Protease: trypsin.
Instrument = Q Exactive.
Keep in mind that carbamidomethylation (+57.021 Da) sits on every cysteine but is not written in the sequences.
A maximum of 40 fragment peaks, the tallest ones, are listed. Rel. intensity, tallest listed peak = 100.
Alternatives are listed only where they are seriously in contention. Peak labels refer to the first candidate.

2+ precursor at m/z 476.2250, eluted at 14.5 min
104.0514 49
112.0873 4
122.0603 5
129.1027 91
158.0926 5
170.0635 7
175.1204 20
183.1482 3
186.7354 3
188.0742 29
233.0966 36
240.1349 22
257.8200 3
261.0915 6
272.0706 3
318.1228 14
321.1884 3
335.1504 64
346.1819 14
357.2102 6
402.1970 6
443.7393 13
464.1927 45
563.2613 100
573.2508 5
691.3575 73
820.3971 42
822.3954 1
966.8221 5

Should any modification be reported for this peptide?
Modifications to report: none.

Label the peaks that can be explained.
* 104.0514 = imm M
* 112.0873 = imm R-NH3
* 158.0926 = y1-NH3
* 175.1204 = y1
* 233.0966 = a2
* 261.0915 = b2
* 318.1228 = y2-NH3
* 335.1504 = y2
* 346.1819 = y5^2
* 464.1927 = y3
* 563.2613 = y4
* 691.3575 = y5
* 820.3971 = y6

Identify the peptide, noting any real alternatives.
MEKVECR
Probability correct: 99%

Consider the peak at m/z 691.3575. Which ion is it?
Ion y5 is the peak at m/z 691.3575: the last 5 residues (KVECR), charge 1+.